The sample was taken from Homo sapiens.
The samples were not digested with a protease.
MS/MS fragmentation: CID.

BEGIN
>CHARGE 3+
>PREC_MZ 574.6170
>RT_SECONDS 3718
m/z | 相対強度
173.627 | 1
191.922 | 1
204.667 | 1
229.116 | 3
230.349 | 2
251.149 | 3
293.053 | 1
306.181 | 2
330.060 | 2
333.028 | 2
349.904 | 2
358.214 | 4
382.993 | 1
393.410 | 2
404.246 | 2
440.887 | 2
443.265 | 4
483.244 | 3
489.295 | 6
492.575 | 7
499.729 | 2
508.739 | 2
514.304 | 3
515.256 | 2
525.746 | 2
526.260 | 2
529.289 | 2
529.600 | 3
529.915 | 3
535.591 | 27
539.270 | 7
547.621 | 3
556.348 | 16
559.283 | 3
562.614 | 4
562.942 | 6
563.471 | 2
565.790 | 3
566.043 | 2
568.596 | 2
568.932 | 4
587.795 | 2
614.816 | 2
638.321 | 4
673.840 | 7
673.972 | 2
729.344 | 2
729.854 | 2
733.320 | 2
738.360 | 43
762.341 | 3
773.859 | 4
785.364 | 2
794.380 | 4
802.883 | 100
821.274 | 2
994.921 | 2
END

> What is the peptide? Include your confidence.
{"LHEDKKYYPTAEEV": "near certain"}

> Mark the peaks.
251.149 (b(2)+), 539.270 (b(8)++), 587.795 (b(9)++), 638.321 (b(10)++), 673.840 (b(11)++), 738.360 (b(12)++), 802.883 (b(13)++), 229.116 (y(2)-H2O+), 729.854 (b(12)-NH3++)

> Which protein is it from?
116 kDa U5 small nuclear ribonucleoprotein component (EFTUD2, Q15029), residues 59 to 72.

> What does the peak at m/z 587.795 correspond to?
m/z: 587.795 | Ion: b(9)++ | Description: the first 9 residues (LHEDKKYYP), charge 2+

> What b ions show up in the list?
b2, b8, b9, b10, b11, b12 and b13.

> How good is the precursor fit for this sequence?
The computed m/z is 574.6175; the error is therefore -1.0 ppm.